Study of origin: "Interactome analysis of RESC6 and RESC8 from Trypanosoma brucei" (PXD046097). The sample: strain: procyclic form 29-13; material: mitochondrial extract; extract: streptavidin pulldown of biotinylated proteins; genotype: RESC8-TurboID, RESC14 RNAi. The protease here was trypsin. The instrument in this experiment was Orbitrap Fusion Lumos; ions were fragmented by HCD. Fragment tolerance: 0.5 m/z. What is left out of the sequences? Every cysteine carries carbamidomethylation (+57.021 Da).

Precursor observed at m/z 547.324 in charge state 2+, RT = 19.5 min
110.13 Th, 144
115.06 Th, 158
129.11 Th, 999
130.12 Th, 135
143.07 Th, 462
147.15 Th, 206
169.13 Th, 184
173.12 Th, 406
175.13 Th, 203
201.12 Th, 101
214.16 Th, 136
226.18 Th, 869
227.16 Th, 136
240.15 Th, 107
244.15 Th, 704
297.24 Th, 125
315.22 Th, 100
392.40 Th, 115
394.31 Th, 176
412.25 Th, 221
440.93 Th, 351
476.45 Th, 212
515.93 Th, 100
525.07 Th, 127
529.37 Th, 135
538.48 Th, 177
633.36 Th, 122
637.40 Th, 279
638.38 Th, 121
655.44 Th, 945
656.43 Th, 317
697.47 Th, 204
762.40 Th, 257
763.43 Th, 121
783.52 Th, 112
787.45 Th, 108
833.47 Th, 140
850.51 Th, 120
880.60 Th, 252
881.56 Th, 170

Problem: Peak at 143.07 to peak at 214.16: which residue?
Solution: The spacing of 71.09 matches alanine (A), whose residue mass is 71.04.

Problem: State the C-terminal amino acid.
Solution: K, lysine.

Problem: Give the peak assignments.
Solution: 147.15 -> y_1, 244.15 -> y_2, 315.22 -> y_3, 655.44 -> y_7, 783.52 -> y_8, 392.40 -> y_8²⁺, 880.60 -> y_9, 440.93 -> y_9²⁺, 476.45 -> y_10²⁺, 143.07 -> b_2, 214.16 -> b_3, 850.51 -> b_10, 129.11 -> y_1-H2O, 226.18 -> y_2-H2O, 297.24 -> y_3-H2O, 637.40 -> y_7-H2O, 762.40 -> b_9-NH3, 833.47 -> b_10-NH3, 115.06 -> a_2, 538.48 -> precursor-H2O²⁺, 656.43 -> y_7 13C, 763.43 -> b_9-NH3 13C, 881.56 -> y_9 13C

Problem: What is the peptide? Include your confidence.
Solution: AAAPKPAATAPK
Estimated confidence: 99%

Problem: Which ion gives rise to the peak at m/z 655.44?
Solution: m/z: 655.44 | Ion: y_7 | Description: the last 7 residues (PAATAPK), charge 1+